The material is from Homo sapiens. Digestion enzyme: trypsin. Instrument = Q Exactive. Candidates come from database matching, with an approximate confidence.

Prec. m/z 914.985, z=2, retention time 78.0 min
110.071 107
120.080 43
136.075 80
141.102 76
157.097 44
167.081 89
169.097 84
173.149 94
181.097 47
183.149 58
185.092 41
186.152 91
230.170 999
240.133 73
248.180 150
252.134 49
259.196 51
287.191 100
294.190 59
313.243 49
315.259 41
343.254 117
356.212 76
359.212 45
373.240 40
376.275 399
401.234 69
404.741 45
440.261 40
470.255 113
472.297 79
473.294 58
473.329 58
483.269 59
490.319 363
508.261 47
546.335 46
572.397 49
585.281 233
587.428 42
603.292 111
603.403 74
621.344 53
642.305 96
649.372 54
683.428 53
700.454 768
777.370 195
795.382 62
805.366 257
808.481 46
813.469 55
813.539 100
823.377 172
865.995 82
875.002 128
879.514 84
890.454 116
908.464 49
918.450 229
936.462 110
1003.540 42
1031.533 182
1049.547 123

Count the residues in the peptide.
Length: 12 residues.

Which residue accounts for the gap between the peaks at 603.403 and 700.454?
The gap equals 97.051 and corresponds to proline (P), which has a residue mass of 97.053.

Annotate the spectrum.
mz,ion
376.275,y(1)
490.319,y(2)
603.403,y(3)
700.454,y(4)
813.539,y(5)
287.191,b(1)
401.234,b(2)
473.294,y(2)-NH3
683.428,y(4)-NH3
470.255,b(3)-H3PO4
585.281,b(4)-H3PO4
642.305,b(5)-H3PO4
805.366,b(6)-H3PO4
918.450,b(7)-H3PO4
1031.533,b(8)-H3PO4
259.196,a(1)
373.240,a(2)
865.995,prec-H3PO4++
136.075,imm(Y)
230.170,cleaved tag

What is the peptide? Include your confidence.
#1 (+229.16)-GNS(+79.97)DGYIIPINK(+229.16), 0.99

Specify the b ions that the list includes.
b1 and b2.